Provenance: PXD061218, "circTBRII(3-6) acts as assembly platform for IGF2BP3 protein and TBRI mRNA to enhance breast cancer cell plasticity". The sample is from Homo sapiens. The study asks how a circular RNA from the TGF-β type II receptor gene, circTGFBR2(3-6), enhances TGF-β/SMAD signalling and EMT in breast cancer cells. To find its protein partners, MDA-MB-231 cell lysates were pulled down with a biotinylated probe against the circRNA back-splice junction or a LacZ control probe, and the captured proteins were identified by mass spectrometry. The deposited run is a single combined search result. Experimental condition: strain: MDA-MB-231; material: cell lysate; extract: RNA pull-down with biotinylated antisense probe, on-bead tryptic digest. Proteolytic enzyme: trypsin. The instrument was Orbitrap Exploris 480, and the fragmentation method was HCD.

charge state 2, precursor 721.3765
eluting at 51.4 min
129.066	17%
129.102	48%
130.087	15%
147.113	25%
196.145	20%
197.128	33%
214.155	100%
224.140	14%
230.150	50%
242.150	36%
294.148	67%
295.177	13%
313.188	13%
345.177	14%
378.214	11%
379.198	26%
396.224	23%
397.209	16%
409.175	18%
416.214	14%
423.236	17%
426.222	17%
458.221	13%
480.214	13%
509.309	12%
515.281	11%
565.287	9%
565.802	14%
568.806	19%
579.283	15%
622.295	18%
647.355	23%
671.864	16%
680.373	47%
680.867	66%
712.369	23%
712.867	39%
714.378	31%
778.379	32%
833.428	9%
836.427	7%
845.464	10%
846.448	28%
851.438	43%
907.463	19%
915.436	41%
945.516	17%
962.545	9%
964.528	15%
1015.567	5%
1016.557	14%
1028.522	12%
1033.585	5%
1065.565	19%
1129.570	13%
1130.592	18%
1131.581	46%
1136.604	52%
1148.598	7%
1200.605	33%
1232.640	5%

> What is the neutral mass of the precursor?
Mass (neutral) 1440.738 Da, computed as (m/z − 1.00728) × 2.

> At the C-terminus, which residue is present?
K, lysine.

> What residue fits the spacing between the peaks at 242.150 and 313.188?
A difference of 71.038 is observed; it matches alanine (A), residue mass 71.037.

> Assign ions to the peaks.
129.102 is y1-H2O | 130.087 is y1-NH3 | 147.113 is y1 | 214.155 is a2 | 224.140 is b2-H2O | 230.150 is y2-CH4SO | 242.150 is b2 | 294.148 is y2 | 295.177 is b3-H2O | 313.188 is b3 | 345.177 is y3-CH4SO | 396.224 is b4-H2O | 397.209 is b4-NH3 | 409.175 is y3 | 416.214 is y4-CH4SO | 423.236 is b8-H2O²⁺ | 426.222 is y8-CH4SO²⁺ | 458.221 is y8²⁺ | 480.214 is y4 | 509.309 is b5-H2O | 515.281 is y5-CH4SO | 565.287 is y10²⁺ | 565.802 is b11-H2O²⁺ | 579.283 is y5 | 647.355 is b6-NH3 | 712.369 is precursor-H2O²⁺ | 712.867 is precursor-NH3²⁺ | 714.378 is y7-CH4SO | 778.379 is y7 | 845.464 is b8-H2O | 846.448 is b8-NH3 | 851.438 is y8-CH4SO | 915.436 is y8 | 945.516 is b9-NH3 | 962.545 is b9 | 964.528 is y9-CH4SO | 1015.567 is b10-H2O | 1016.557 is b10-NH3 | 1028.522 is y9 | 1033.585 is b10 | 1065.565 is y10-CH4SO | 1129.570 is y10 | 1130.592 is b11-H2O | 1131.581 is b11-NH3 | 1136.604 is y11-CH4SO | 1148.598 is b11 | 1200.605 is y11

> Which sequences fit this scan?
1. QIATLHAQVADM(ox)K, 99%